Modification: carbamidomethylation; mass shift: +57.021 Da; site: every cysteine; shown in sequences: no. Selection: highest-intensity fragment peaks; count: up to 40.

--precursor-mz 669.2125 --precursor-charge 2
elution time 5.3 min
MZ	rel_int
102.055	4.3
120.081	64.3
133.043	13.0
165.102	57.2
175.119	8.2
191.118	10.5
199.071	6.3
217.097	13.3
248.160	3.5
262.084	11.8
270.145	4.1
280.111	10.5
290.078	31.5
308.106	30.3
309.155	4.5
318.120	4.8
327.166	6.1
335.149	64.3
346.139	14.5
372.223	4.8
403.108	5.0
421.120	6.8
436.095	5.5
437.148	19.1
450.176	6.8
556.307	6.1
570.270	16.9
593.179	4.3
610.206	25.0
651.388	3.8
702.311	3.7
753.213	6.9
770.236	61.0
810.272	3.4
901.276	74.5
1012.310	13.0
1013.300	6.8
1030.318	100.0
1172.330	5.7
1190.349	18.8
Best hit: FCEMCCDCR, almost certain, 99%
Modified residues: only the fixed ones; Chemical formula: C49H76N16O18S5; Bonds covered: 8 of 8; Precursor neutral mass: 1336.410 Da
Matched peaks: 175.119 y1, 335.149 y2, 450.176 y3, 610.206 y4, 770.236 y5, 901.276 y6, 1030.318 y7, 1190.349 y8, 308.106 b2, 437.148 b3, 318.120 y2-NH3, 593.179 y4-NH3, 753.213 y5-NH3, 1012.310 y7-H2O, 1013.300 y7-NH3, 1172.330 y8-H2O, 280.111 a2, 262.084 internal CE-CO, 290.078 internal CE, 403.108 internal CEM-H2O, 421.120 internal CEM, 436.095 internal CCD, 102.055 immonium E, 120.081 immonium F, 133.043 immonium C(cam)

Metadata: Peptides were generated by digestion with trypsin. Spectra were acquired on Orbitrap Fusion Lumos.